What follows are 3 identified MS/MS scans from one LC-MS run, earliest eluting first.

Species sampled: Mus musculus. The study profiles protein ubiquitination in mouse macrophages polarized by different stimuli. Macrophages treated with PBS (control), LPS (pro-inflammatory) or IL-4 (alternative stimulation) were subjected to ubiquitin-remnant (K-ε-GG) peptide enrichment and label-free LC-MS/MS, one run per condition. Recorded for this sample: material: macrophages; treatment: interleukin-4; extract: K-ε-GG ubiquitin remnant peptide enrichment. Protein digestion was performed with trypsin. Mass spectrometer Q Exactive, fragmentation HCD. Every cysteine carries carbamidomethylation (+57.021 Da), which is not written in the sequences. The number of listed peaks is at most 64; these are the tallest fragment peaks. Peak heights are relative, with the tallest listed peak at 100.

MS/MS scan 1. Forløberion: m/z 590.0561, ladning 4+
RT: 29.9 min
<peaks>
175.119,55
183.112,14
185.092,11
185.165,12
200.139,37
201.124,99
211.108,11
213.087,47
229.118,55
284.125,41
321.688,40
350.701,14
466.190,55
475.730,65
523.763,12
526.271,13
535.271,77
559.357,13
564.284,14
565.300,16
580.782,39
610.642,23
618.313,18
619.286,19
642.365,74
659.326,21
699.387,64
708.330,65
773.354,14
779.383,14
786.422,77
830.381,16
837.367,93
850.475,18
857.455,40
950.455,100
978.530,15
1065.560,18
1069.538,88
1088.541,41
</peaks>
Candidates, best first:
  AKPSPEHAPTISAPDASGPQK[+114.0429]R as its M+1 isotope, 90%
Mods: a diglycine remnant of ubiquitin on K21
Formula: C100H162N32O34
Share of listed intensity explained: 42%
Cleavages seen: 8 of 21
Observed mass: 2356.195 Da (M+1 peak)
Peaks accounted for:
175.119	y1
183.112	b2-NH3
200.139	b2
284.125	int(APD)
321.688	y4^2
526.271	y9-H2O^2
535.271	y9^2
565.300	b11^2
619.286	int(PSPEHA)
642.365	y4
699.387	y5
786.422	y6
857.455	y7
1069.538	y9

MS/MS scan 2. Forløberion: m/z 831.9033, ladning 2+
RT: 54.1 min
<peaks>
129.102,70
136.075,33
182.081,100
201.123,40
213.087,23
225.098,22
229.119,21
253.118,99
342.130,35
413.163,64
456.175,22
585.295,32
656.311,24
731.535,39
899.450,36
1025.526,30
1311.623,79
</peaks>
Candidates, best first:
  DLNK[+114.0429]SINPDEAVAY, 90%
Mods: a diglycine remnant of ubiquitin on K4
Formula: C71H111N19O27
Share of listed intensity explained: 79%
Cleavages seen: 6 of 13
Observed mass: 1661.792 Da
Peaks accounted for:
136.075	Imm-Y
182.081	y1
201.123	a2
213.087	int(PD)
229.119	b2
253.118	y2
342.130	int(PDE)
413.163	int(PDEA)
456.175	int(NPDE)
585.295	b4
656.311	b11^2
899.450	b7
1311.623	b11

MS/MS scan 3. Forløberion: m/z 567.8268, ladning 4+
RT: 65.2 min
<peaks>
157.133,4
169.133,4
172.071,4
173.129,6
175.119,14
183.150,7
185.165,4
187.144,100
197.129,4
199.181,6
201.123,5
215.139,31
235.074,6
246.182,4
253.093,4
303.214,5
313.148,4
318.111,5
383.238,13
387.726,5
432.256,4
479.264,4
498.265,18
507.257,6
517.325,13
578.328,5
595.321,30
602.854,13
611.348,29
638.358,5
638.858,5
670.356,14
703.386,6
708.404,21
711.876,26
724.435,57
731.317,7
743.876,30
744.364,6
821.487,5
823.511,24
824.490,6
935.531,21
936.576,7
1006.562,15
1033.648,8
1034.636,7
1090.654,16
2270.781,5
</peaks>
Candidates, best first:
  LTYK[+114.0429]TVSGVNGPLVILDHVK as its M+1 isotope, 99%
Mods: a diglycine remnant of ubiquitin on K4
Formula: C103H171N27O30
Share of listed intensity explained: 58%
Cleavages seen: 12 of 19
Observed mass: 2267.278 Da (M+1 peak)
Peaks accounted for:
172.071	int(NG)
173.129	int(TV-CO)
187.144	a2
197.129	b2-H2O
201.123	int(TV)
215.139	b2
246.182	y2
253.093	int(DH)
383.238	y3
498.265	y4
507.257	int(TYK[+114.0429])
517.325	y9^2
602.854	y11^2
611.348	y5
703.386	b5-H2O
724.435	y6
823.511	y7
824.490	y16^2
936.576	y8
1033.648	y9
1090.654	y10